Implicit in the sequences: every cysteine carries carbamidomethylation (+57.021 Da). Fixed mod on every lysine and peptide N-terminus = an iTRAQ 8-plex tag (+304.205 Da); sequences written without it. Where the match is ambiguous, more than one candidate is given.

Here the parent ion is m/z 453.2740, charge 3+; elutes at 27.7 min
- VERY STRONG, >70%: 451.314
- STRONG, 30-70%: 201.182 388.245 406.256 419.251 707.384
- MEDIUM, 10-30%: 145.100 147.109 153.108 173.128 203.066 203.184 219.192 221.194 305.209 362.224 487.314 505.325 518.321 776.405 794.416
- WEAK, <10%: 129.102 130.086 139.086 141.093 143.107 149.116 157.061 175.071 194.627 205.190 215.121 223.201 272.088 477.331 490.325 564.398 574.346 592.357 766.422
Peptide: TVSDSIK
Match confidence: 0.80
Other candidates: TVSDSLK, 0.20
The I/L forms fit the peaks equally well.
Observed mass: 1356.800 Da
Annotated peaks, assuming the first:
451.314: y1
564.398: y2
406.256: b1
505.325: b2
592.357: b3
707.384: b4
794.416: b5
487.314: b2-H2O
574.346: b3-H2O
776.405: b5-H2O
477.331: a2
766.422: a5
175.071: int. SD-CO
203.066: int. SD
305.209: whole tag

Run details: The specimen is from Capra hircus. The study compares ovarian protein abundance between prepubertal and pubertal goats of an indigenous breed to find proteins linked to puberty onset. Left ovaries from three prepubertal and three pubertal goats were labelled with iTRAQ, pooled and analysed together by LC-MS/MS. The sample: strain: Anhui white goat; material: ovary; itraq mix: prepubertal and pubertal ovaries. Proteins were subjected to digestion with trypsin. Instrument | Q Exactive HF.